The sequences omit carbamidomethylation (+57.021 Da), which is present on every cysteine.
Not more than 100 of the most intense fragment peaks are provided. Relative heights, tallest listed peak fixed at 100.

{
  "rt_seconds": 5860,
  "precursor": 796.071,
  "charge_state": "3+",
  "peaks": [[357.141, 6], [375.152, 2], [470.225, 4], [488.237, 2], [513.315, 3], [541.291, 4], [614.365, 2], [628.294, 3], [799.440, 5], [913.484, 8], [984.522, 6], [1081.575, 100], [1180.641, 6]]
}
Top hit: [+43.0058]-TETITGFQVDAVPANGQTPIQR 0.40
Measured neutral mass: 2385.191 Da
Annotation:
513.315 → y4
614.365 → y5
799.440 → y7
913.484 → y8
984.522 → y9
1081.575 → y10
541.291 → y10^2
1180.641 → y11
375.152 → b3
488.237 → b4
357.141 → b3-H2O
470.225 → b4-H2O
628.294 → b6-H2O

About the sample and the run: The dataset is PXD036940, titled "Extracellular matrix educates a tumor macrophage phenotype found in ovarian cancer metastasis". Species of origin: Homo sapiens. The sample: clinical group: ovarian cancer metastasis; extract: ECM enrichment, urea solubilization, trypsin digest. The digest was prepared with trypsin. Data acquired on Q Exactive.